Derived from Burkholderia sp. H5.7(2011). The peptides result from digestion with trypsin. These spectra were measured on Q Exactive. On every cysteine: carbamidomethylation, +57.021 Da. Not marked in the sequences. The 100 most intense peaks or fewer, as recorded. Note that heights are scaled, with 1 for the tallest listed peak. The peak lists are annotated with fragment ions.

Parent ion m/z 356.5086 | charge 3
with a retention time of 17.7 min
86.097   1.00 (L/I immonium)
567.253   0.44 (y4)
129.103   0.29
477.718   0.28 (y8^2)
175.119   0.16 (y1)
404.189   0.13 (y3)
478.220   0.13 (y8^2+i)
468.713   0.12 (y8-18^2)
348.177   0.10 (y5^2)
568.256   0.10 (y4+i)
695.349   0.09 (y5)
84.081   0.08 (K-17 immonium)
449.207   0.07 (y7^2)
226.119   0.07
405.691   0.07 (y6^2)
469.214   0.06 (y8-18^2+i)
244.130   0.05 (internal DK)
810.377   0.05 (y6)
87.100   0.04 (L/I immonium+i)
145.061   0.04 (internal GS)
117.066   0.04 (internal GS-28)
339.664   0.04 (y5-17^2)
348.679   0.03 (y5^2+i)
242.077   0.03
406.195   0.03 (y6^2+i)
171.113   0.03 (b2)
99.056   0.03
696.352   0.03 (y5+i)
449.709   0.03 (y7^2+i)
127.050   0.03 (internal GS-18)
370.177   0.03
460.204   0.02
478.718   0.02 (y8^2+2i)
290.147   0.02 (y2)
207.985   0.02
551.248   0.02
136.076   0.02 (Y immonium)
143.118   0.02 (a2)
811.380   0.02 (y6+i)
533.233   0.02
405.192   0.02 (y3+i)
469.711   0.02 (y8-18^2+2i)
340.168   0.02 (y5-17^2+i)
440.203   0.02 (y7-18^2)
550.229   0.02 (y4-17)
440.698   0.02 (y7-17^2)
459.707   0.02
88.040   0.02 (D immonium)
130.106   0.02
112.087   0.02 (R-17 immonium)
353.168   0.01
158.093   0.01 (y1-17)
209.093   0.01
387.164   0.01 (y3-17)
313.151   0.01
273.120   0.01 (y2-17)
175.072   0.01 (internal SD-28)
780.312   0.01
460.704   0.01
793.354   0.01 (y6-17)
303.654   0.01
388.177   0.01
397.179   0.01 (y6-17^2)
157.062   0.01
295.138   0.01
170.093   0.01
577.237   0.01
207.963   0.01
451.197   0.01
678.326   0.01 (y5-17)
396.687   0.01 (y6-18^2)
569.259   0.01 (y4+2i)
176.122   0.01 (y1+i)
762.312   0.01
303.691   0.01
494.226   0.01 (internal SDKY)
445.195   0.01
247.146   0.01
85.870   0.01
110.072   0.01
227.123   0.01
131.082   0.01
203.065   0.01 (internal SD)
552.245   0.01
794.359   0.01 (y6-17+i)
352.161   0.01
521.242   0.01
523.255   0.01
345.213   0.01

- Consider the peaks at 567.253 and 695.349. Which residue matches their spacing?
  The residue mass of lysine (K) is 128.095, which matches the gap of 128.096.

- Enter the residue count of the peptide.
  9 residues.

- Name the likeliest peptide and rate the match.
  1. IGSDKYNDR: very high

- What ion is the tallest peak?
  The peak at m/z 86.097 is L/I immonium: the immonium ion of leucine or isoleucine.

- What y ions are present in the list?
  y1, y2, y3, y4, y5, y6, y7 and y8.